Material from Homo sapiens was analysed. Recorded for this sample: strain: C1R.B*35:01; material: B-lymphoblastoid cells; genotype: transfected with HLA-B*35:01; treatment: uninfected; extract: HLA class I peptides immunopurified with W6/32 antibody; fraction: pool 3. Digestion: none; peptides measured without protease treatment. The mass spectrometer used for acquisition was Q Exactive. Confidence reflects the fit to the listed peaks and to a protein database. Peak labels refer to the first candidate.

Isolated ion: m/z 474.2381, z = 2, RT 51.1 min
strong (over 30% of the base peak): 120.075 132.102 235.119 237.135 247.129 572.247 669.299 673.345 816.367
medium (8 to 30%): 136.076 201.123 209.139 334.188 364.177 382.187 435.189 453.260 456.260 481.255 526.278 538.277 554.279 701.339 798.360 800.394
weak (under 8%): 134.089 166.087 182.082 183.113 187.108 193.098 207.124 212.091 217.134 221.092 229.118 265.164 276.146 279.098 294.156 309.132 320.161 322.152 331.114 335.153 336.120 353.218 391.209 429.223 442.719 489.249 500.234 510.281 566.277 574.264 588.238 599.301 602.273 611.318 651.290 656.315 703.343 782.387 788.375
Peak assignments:
132.102	y1 +L
247.129	y2 +D
566.277	y5 +VGY
703.343	y6 +H
800.394	y7 +P
382.187	b3 +FPH
481.255	b4 +V
538.277	b5 +G
701.339	b6 +Y
816.367	b7 +D
229.118	y2-H2O
782.387	y7-H2O
364.177	b3-H2O
798.360	b7-H2O
217.134	a2
453.260	a4
510.281	a5
673.345	a6
788.375	a7
294.156	int HVG
320.161	int VGY
334.188	int PHV
336.120	int GYD
391.209	int PHVG
435.189	int VGYD
669.299	int PHVGYD
136.076	imm Y
Best match: FPHVGYDL
Probability correct: 99%
PTMs: none | Precursor mass error: +7.1 ppm | Backbone bonds with an ion: 7 of 7 | Precursor neutral mass: 946.462 Da